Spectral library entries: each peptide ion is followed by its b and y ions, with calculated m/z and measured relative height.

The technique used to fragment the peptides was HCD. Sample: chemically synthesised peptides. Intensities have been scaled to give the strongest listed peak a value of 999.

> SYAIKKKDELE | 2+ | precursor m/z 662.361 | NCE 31
* 148.0604; 150 y(1)
* 251.1026; 440 b(2)
* 261.1445; 140 y(2)
* 322.1397; 809 b(3)
* 435.2238; 80 b(4)
* 501.7951; 70 y(8)^2+
* 532.2928; 150 b(9)^2+
* 537.3137; 330 y(9)^2+
* 588.8348; 999 b(10)^2+
* 618.8453; 130 y(10)^2+
* 633.3090; 110 y(5)
* 761.4039; 220 y(6)
* 889.4989; 350 y(7)
* 1002.5830; 130 y(8)
* 1073.6201; 200 y(9)

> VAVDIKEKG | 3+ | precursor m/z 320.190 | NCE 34
* 171.1128; 729 b(2)
* 204.1343; 579 y(2)
* 270.1812; 30 b(3)
* 287.6816; 250 y(5)^2+
* 333.1768; 380 y(3)
* 345.1951; 100 y(6)^2+
* 394.7292; 70 y(7)^2+
* 430.2478; 40 y(8)^2+
* 461.2718; 999 y(4)
* 574.3559; 340 y(5)
* 689.3828; 689 y(6)
* 788.4512; 50 y(7)

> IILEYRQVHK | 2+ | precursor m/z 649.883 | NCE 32
* 147.1128; 280 y(1)
* 227.1754; 599 b(2)
* 284.1717; 310 y(2)
* 340.2595; 90 b(3)
* 383.2401; 40 y(3)
* 415.7352; 40 y(6)^2+
* 458.7662; 60 b(7)^2+
* 480.2565; 40 y(7)^2+
* 536.7985; 390 y(8)^2+
* 576.8298; 150 b(9)^2+
* 593.3406; 300 y(9)^2+
* 667.3998; 70 y(5)
* 788.4665; 70 b(6)
* 830.4631; 350 y(6)
* 916.5251; 210 b(7)
* 959.5057; 330 y(7)
* 1015.5935; 599 b(8)
* 1072.5898; 999 y(8)
* 1152.6523; 220 b(9)
* 1185.6738; 100 y(9)

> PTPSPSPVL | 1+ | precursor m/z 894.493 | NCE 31
* 199.1077; 140 b(2)
* 328.2231; 849 y(3)
* 383.1925; 200 b(4)
* 415.2551; 110 y(4)
* 480.2453; 50 b(5)
* 512.3079; 999 y(5)
* 567.2773; 160 b(6)
* 599.3399; 160 y(6)
* 696.3926; 999 y(7)
* 763.3985; 120 b(8)
* 797.4404; 130 y(8)

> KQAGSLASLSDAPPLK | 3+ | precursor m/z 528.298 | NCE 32
* 147.1128; 80 y(1)
* 227.6548; 20 y(4)^2+
* 257.1608; 20 b(2)
* 260.1969; 20 y(2)
* 293.1714; 20 b(6)^2+
* 328.1979; 40 b(3)
* 328.6899; 40 b(7)^2+
* 357.2496; 170 y(3)
* 364.2029; 30 y(7)^2+
* 372.2060; 70 b(8)^2+
* 385.2194; 10 b(4)
* 420.7449; 20 y(8)^2+
* 428.7480; 10 b(9)^2+
* 454.3024; 999 y(4)
* 472.2514; 190 b(5)
* 525.3395; 639 y(5)
* 585.3355; 390 b(6)
* 640.3665; 340 y(6)
* 656.3726; 300 b(7)
* 727.3985; 939 y(7)
* 743.4046; 410 b(8)
* 840.4825; 100 y(8)
* 856.4887; 50 b(9)
* 927.5146; 120 y(9)
* 998.5517; 20 y(10)
* 1058.5476; 20 b(11)

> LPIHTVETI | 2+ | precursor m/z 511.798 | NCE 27
* 132.1019; 959 y(1)
* 211.1441; 100 b(2)
* 233.1496; 679 y(2)
* 331.2052; 40 b(6)^2+
* 395.7265; 290 b(7)^2+
* 446.2504; 539 b(8)^2+
* 455.2556; 210 y(8)^2+
* 461.2871; 160 b(4)
* 562.3348; 170 b(5)
* 661.4032; 310 b(6)
* 699.3672; 70 y(6)
* 790.4457; 999 b(7)
* 812.4512; 80 y(7)
* 891.4935; 759 b(8)
* 909.5040; 240 y(8)

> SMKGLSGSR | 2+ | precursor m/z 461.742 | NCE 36
* 175.1190; 170 y(1)
* 319.1725; 30 y(3)
* 352.7061; 130 y(7)^2+
* 404.1962; 30 b(4)
* 406.2045; 160 y(4)
* 519.2885; 110 y(5)
* 576.3100; 999 y(6)
* 704.4050; 410 y(7)

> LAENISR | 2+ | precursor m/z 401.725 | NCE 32
* 175.1190; 150 y(1)
* 185.1284; 240 b(2)
* 262.1510; 190 y(2)
* 314.1711; 10 b(3)
* 375.2350; 120 y(3)
* 428.2140; 20 b(4)
* 489.2780; 430 y(4)
* 618.3206; 999 y(5)
* 689.3577; 989 y(6)

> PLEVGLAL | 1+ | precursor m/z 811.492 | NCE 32
* 203.1390; 60 y(2)
* 211.1441; 330 b(2)
* 316.2231; 20 y(3)
* 340.1867; 999 b(3)
* 439.2551; 320 b(4)
* 472.3130; 60 y(5)
* 496.2766; 280 b(5)
* 609.3607; 240 b(6)
* 680.3978; 120 b(7)